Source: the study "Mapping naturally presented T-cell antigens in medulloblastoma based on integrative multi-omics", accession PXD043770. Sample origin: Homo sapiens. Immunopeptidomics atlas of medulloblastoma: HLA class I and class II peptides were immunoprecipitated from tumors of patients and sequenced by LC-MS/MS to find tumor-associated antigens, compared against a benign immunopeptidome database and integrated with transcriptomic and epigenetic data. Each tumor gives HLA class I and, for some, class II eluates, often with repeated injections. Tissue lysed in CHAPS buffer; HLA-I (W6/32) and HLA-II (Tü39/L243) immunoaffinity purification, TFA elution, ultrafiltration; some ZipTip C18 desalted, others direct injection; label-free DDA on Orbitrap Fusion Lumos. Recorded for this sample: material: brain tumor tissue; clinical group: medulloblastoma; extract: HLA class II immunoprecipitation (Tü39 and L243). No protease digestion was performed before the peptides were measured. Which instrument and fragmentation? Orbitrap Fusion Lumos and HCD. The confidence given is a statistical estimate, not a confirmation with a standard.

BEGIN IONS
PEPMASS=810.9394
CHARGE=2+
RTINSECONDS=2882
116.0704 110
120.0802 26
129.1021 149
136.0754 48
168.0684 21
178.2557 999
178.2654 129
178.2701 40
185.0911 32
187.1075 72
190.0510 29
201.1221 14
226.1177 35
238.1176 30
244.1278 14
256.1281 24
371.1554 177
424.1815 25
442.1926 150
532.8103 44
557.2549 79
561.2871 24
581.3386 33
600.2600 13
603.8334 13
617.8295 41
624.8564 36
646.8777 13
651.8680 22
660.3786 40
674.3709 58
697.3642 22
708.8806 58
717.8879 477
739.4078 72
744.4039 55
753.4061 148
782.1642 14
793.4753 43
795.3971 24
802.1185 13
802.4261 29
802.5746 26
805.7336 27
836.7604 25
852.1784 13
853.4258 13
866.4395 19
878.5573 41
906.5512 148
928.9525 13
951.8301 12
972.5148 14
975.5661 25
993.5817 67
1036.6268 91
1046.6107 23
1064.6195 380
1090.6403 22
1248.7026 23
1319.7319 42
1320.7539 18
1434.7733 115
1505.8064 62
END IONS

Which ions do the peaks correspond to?
116.0704 → y1 +P
187.1075 → y2 +A
557.2549 → y6
906.5512 → b9
993.5817 → b10 +S
1064.6195 → b11 +A
532.8103 → b11(2+)
581.3386 → b12(2+) +P
1248.7026 → b13 +S
624.8564 → b13(2+)
1319.7319 → b14 +A
660.3786 → b14(2+)
1434.7733 → b15 +D
717.8879 → b15(2+)
1505.8064 → b16 +A
753.4061 → b16(2+)
442.1926 → y5-H2O
975.5661 → b10-H2O
1046.6107 → b11-H2O
708.8806 → b15-H2O(2+)
744.4039 → b16-H2O(2+)
878.5573 → a9
1036.6268 → a11
802.4261 → prec-NH3(2+)
185.0911 → int(PS)
201.1221 → int(IS)
238.1176 → int(SAP-H2O)
256.1281 → int(SAP)
371.1554 → int(PSAD)

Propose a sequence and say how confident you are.
- (-17.03)-QGGAKRVIISAPSADAP (0.99)

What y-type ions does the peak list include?
y1, y2 and y6.

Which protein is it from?
Glyceraldehyde-3-phosphate dehydrogenase (GAPDH, P04406), residues 113 to 129.

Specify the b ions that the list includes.
b9, b10, b11, b12, b13, b14, b15 and b16.

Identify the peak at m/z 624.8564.
m/z 624.8564, ion b13(2+), the first 13 residues (QGGAKRVIISAPS), charge 2+.